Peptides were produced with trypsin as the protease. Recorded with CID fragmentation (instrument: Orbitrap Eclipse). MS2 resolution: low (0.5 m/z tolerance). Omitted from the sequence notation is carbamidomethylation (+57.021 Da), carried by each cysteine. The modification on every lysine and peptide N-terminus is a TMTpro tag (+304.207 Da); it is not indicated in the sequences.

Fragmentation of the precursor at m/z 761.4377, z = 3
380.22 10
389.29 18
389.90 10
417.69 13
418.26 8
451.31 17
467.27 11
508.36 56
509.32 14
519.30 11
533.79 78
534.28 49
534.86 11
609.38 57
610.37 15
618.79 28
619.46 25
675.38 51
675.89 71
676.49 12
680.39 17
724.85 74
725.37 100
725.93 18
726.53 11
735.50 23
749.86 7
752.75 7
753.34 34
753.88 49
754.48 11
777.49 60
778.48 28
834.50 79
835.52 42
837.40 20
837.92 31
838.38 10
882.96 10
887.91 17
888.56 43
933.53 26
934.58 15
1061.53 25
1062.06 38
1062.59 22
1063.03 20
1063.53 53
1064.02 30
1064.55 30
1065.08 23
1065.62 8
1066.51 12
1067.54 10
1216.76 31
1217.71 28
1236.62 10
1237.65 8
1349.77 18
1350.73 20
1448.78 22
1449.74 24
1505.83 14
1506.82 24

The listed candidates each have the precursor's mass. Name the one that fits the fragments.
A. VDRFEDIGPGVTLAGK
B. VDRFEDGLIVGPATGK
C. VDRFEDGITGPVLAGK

The answer is B. The matched b and y ions number 12 for A, 25 for B and 13 for C.

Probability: 0.99
Identified fragments:
389.29,y5^2+
417.69,y6^2+
451.31,y1
467.27,y7^2+ or b5-H2O^2+
508.36,y2
509.32,y2 13C
519.30,b2
533.79,b6^2+
609.38,y3
610.37,y3 13C
618.79,b8^2+
675.38,b3 or b9^2+
680.39,y4
725.37,b10^2+
753.88,b11^2+
777.49,y5
778.48,y5 13C
834.50,y6
835.52,y6 13C
837.92,b13^2+
882.96,y14^2+
887.91,b14^2+
933.53,y7
934.58,y7 13C
1066.51,b6
1067.54,b6 13C
1216.76,y10
1217.71,y10 13C
1236.62,b8
1237.65,b8 13C
1349.77,b9
1448.78,b10
1449.74,b10 13C
1505.83,b11